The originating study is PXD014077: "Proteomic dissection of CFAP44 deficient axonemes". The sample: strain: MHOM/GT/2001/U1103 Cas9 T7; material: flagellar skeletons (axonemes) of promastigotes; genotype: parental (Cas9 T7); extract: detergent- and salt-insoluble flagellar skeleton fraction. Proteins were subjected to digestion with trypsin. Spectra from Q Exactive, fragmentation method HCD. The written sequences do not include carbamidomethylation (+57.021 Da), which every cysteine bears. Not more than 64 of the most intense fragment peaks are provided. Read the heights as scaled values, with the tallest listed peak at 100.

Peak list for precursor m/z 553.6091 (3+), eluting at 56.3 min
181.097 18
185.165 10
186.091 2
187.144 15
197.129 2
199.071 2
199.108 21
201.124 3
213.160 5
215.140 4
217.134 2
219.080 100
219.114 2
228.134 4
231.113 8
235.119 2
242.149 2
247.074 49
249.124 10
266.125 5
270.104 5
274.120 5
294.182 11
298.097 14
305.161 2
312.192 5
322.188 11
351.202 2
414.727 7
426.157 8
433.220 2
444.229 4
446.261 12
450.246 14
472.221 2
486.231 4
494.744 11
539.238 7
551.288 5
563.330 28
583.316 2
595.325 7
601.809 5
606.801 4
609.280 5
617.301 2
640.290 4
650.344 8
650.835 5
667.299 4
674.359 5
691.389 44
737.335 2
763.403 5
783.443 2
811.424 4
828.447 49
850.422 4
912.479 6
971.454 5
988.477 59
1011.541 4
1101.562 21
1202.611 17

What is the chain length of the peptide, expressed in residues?
Residue count: 13.

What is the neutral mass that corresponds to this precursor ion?
1657.805 Da, found by subtracting 1.00728 from the m/z and multiplying the difference by 3.

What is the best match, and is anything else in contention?
DMLPTICHQLQFR - 0.99

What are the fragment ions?
ion	m/z
a2	219.080
y7	988.477
y6	828.447
b2	247.074
y5	691.389
y4	563.330
internal-PT	199.108
y8	1101.562
internal-PT-H2O	181.097
y9	1202.611
internal-TI-CO	187.144
internal-CH	298.097
y3	450.246
y7++	494.744
y2	322.188
internal-LPT-H2O	294.182
internal-CHQ	426.157
y6++	414.727
internal-ICHQ	539.238
internal-LPT	312.192
y9++	601.809
internal-HQ	266.125
internal-IC	274.120
internal-CH-CO	270.104
y5-NH3	674.359
y7-NH3	971.454
y8++	551.288
internal-PTICH	609.280
y6-NH3	811.424
internal-TI	215.140
y7-NH3++	486.231
y3-NH3	433.220
internal-TI-H2O	197.129
internal-PTIC	472.221
internal-QL	242.149
y2-NH3	305.161

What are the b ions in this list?
b2.